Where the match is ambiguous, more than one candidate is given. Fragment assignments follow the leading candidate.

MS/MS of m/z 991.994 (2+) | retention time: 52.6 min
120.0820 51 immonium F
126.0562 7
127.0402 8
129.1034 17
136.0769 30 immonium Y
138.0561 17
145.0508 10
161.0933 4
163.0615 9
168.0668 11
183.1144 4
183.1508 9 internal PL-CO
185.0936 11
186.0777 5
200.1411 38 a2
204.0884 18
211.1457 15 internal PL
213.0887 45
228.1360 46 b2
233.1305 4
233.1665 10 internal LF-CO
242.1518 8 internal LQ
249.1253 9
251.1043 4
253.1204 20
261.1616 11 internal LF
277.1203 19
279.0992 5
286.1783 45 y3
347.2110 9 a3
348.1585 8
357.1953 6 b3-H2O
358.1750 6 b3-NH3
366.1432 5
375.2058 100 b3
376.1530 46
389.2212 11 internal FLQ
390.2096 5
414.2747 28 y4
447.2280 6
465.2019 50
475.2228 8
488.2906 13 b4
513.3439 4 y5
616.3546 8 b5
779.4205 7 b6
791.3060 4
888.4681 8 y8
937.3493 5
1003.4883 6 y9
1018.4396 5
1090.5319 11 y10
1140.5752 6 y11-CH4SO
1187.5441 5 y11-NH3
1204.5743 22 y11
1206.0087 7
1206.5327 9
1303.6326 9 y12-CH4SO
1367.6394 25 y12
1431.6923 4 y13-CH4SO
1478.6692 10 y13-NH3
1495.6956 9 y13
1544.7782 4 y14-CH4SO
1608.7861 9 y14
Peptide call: NLFLQYNSDNNM[+15.9949]VKPLG (prob. 0.99)
Modified residues: oxidation on M12
Monoisotopic mass: 1981.9568 Da
Intensity explained: 60%
Protein's organism: Homo sapiens
Residues the ladder does not order: N1-L2, N10-M12, P15-G17

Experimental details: Sample species: Homo sapiens. Fragmentation | HCD.